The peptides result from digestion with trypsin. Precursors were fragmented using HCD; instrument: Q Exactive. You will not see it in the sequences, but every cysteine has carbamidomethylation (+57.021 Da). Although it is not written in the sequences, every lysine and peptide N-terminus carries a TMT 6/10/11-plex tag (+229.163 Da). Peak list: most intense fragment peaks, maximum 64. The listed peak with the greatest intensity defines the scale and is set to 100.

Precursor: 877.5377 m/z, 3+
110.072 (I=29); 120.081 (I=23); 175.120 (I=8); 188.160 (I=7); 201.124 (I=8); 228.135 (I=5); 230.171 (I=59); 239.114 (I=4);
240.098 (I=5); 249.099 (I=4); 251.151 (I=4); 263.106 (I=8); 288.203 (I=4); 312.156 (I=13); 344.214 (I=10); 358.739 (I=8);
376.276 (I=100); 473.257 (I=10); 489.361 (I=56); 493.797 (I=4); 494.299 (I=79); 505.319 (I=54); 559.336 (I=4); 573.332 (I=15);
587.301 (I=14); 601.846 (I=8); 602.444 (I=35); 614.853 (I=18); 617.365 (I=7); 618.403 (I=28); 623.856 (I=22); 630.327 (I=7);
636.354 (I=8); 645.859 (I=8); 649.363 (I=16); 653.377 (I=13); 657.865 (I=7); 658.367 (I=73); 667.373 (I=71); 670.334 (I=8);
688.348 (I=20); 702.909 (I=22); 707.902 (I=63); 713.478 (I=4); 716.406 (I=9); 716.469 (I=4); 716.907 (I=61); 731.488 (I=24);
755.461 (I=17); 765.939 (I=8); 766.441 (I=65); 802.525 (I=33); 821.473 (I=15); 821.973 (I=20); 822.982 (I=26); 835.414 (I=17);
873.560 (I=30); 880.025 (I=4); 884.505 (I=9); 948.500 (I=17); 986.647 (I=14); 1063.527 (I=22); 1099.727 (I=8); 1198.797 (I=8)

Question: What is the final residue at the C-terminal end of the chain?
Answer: K = lysine.

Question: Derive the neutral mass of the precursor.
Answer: 2629.591 Da; that is (m/z − 1.00728) times 3.

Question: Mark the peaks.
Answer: 230.17: whole tag | 358.74: b2^2+ | 376.28: y1 | 489.36: y2 | 494.30: b5^2+ | 573.33: b7^2+ | 602.44: y3 | 614.85: b8-H2O^2+ | 623.86: b8^2+ | 658.37: b9-H2O^2+ | 667.37: b9^2+ | 707.90: b10-H2O^2+ | 713.48: y4-H2O | 716.47: b2 | 716.91: b10^2+ | 731.49: y4 | 766.44: b11^2+ | 802.53: y5 | 822.98: b12^2+ | 873.56: y6 | 880.03: y15^2+ | 986.65: y7 | 1099.73: y8 | 1198.80: y9

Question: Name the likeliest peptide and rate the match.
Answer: KEVGDGTTSVVIIAAELLK
Confidence: very strong, 99%

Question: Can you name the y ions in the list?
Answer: y1, y2, y3, y4, y5, y6, y7, y8, y9 and y15.

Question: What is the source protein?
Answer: T-complex protein 1 subunit alpha (Tcp1, P11983), residues 84 to 102.

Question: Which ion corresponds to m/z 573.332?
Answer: m/z 573.332 corresponds to b7^2+, i.e. the first 7 residues (KEVGDGT), charge 2+.

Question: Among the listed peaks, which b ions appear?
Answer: b2, b5, b7, b8, b9, b10, b11 and b12.